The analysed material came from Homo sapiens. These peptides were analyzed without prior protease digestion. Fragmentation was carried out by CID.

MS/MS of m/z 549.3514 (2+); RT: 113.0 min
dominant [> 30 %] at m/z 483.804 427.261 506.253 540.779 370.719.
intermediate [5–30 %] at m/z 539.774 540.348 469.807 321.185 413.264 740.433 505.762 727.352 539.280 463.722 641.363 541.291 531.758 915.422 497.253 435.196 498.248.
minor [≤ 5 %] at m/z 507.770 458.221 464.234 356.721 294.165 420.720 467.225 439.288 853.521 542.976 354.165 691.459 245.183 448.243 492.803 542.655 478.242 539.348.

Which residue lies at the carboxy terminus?
Leucine or isoleucine, L/I.

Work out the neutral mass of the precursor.
Neutral mass: 1096.688 Da; formula: (m/z − 1.00728) × 2.

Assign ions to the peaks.
245.183: y2 +LL
691.459: y6
294.165: b2 +HR
641.363: b5 +LPH
321.185: b5(2+)
740.433: b6 +V
370.719: b6(2+)
853.521: b7 +L
427.261: b7(2+)
483.804: b8(2+) +L
540.348: precursor-H2O(2+)

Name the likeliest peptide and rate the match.
HRLPHVLLL, 99%

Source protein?
Cleavage and polyadenylation specificity factor subunit 5 (NUDT21, O43809), residues 89 to 97.

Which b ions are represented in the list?
b2, b5, b6, b7 and b8.